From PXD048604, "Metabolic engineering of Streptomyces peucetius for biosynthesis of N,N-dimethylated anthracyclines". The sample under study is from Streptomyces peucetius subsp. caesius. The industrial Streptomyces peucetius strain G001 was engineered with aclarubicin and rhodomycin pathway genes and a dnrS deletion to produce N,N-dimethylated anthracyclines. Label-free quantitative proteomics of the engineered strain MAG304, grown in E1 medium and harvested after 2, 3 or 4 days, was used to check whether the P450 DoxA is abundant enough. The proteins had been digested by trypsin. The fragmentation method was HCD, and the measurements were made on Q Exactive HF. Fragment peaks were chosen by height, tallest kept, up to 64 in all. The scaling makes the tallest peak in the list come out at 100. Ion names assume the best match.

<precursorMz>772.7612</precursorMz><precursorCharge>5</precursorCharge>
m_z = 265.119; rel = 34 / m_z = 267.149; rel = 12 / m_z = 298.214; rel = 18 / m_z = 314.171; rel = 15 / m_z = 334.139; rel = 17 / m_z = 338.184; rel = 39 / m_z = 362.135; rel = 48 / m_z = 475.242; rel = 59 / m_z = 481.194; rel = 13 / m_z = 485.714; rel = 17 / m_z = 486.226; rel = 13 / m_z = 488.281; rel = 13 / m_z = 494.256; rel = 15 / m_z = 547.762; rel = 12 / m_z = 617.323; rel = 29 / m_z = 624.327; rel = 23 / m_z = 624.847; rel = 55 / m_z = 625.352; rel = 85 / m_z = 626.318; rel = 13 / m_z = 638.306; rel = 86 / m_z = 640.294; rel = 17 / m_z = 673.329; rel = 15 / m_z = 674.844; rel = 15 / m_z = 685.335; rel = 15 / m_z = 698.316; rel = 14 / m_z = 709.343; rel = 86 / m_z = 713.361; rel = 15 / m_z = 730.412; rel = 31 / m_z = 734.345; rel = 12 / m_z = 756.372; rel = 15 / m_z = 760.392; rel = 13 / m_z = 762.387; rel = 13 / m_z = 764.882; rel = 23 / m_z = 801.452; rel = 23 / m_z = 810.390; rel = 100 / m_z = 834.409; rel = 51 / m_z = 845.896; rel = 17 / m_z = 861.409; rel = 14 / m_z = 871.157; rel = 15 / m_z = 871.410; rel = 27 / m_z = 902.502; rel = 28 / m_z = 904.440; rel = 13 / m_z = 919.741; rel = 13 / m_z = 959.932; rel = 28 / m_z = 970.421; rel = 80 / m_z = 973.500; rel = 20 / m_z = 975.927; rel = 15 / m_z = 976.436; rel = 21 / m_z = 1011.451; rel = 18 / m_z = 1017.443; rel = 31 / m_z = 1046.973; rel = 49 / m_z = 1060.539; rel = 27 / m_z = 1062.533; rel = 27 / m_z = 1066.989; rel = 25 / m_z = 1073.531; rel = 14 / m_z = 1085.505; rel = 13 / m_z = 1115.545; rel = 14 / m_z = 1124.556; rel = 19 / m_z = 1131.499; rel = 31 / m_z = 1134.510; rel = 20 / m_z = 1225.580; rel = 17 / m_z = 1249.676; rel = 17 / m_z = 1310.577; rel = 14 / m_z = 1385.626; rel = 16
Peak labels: {"y6": 810.39, "y4": 638.31, "y5": 709.34, "y7": 970.42, "y3": 475.24, "b3-H2O": 362.14, "y2": 338.18, "internal TY": 265.12, "y19++": 1131.50, "y17++": 1017.44, "y16++": 959.93, "y7++": 485.71, "y16+++": 640.29, "b4": 481.19}
Candidates: {"DTYTGTLHTLHGSTIEVDGDRAGVETYC[Carbamidomethyl]TAYHYR": "highly likely, 90%"}
PTMs: carbamidomethylation on C28; Chemical formula: C166H247N47O58S; Mass error: +3.9 ppm; Share of listed intensity explained: 39%; Backbone bonds with an ion: 10 of 33; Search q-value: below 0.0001